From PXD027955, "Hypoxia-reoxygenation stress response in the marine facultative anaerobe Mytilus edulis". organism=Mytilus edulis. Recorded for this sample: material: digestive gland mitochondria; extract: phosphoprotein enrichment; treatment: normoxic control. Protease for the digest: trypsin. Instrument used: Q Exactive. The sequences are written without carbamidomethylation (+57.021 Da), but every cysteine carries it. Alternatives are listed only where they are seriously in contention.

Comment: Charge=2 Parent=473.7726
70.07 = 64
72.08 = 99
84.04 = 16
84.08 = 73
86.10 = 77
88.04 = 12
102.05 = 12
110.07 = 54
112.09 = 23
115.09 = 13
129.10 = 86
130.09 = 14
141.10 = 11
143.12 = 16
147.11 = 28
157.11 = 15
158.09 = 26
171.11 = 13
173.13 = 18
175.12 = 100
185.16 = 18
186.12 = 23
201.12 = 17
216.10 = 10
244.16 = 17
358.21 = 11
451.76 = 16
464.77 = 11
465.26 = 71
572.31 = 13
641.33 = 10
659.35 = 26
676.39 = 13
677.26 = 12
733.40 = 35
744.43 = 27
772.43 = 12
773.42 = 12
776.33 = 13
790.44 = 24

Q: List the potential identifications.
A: RNTTVSLR, 98%

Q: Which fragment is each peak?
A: 72.08: Imm-V; 86.10: Imm-L/I; 112.09: Imm-R-NH3; 157.11: y1-H2O; 158.09: y1-NH3; 173.13: TV-CO internal; 175.12: y1; 201.12: TV internal; 216.10: NT internal; 358.21: y3-NH3; 464.77: precursor-H2O(2+); 465.26: precursor-NH3(2+); 572.31: b5; 641.33: b6-H2O; 659.35: b6; 676.39: y6; 744.43: a7; 772.43: b7; 773.42: y7-NH3; 790.44: y7

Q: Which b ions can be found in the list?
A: b5, b6 and b7.